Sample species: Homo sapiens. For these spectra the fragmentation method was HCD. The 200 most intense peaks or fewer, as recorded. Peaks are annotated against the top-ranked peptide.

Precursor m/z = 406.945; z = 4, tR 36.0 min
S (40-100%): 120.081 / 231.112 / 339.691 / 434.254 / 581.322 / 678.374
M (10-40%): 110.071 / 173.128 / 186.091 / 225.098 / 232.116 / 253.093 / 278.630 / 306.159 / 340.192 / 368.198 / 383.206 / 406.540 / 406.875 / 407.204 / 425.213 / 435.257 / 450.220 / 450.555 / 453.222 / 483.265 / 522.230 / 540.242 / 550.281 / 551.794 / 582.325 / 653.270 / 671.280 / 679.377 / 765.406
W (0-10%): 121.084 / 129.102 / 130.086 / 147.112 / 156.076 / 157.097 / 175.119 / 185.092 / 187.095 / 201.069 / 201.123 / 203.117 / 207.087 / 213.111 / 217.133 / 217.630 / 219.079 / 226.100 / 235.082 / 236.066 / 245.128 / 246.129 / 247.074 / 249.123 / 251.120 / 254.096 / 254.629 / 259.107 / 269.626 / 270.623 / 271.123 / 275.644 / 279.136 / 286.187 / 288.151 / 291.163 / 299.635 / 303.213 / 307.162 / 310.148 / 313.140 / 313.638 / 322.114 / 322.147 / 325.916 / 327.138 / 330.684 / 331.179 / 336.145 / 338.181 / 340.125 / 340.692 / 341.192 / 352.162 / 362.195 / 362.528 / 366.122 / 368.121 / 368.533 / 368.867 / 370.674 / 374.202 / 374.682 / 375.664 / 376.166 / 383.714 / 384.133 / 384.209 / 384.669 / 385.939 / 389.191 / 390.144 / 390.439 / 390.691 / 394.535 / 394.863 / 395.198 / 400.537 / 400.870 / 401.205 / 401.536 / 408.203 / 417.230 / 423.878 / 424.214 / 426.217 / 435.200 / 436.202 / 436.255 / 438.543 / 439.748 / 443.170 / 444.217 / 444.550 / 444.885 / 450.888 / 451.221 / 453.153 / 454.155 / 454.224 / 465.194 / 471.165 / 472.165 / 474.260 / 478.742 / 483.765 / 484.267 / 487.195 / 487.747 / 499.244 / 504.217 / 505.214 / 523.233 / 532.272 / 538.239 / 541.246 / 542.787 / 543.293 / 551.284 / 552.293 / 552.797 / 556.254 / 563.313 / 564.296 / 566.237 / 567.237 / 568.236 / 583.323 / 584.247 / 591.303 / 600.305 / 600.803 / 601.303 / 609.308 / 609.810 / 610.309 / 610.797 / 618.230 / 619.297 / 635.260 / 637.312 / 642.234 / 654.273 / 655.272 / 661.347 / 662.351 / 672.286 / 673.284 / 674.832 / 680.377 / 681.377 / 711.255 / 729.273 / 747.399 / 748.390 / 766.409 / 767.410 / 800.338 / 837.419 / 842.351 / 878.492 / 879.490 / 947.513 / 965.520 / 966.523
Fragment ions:
mz,ion
147.112,y1
303.213,y2
434.254,y3
217.630,y3^2+
581.322,y4
291.163,y4^2+
678.374,y5
339.691,y5^2+
765.406,y6
383.206,y6^2+
878.492,y7
439.748,y7^2+
965.520,y8
483.265,y8^2+
551.794,y9^2+
368.198,y9^3+
609.308,y10^2+
674.832,y11^2+
450.220,y11^3+
499.244,y12^3+
374.682,y12^4+
129.102,y1-18
130.086,y1-17
286.187,y2-17
417.230,y3-17
563.313,y4-18
564.296,y4-17
661.347,y5-17
331.179,y5-17^2+
747.399,y6-18
374.202,y6-18^2+
947.513,y8-18
474.260,y8-18^2+
542.787,y9-18^2+
600.305,y10-18^2+
259.107,b2-18
390.144,b3-18
642.234,b5-18
842.351,b7-18
465.194,b8-18^2+
249.123,a2
157.097,SP-28 internal
173.128,SI-28 internal
185.092,SP internal
201.123,SI internal
207.087,HS-18 internal
217.133,PF-28 internal
219.079,MD-28 internal
225.098,HS internal
245.128,PF internal
247.074,MD internal
253.093,DH internal
322.114,DHS-18 internal
338.181,HSI internal
340.125,DHS internal
376.166,PFM internal
384.133,MDH internal
425.213,HSIS internal
471.165,MDHS internal
532.272,PFMR internal
110.071,imm H
120.081,imm F
121.084,imm F M+1
226.100,HS internal M+1
254.096,DH internal M+1
340.192,y5^2+ M+1
340.692,y5^2+ M+2
341.192,y5^2+ M+3
368.533,y9^3+ M+1
368.867,y9^3+ M+2
426.217,HSIS internal M+1
435.257,y3 M+1
450.555,y11^3+ M+1
450.888,y11^3+ M+2
451.221,y11^3+ M+3
472.165,MDHS internal M+1
483.765,y8^2+ M+1
484.267,y8^2+ M+2
543.293,y9-18^2+ M+1
552.293,y9^2+ M+1
552.797,y9^2+ M+2
582.325,y4 M+1
600.803,y10-18^2+ M+1
601.303,y10-18^2+ M+2
609.810,y10^2+ M+1
610.309,y10^2+ M+2
662.351,y5-17 M+1
679.377,y5 M+1
680.377,y5 M+2
681.377,y5 M+3
766.409,y6 M+1
767.410,y6 M+2
879.490,y7 M+1
966.523,y8 M+1
Interpretation: EFMDHSISPFMRK
Match confidence: 99%
Elemental formula: C72H109N19O20S2
Intensity explained: 60%
Backbone bonds with an ion: 12 of 12
Precursor neutral mass: 1623.751 Da
Residues the ladder does not order: none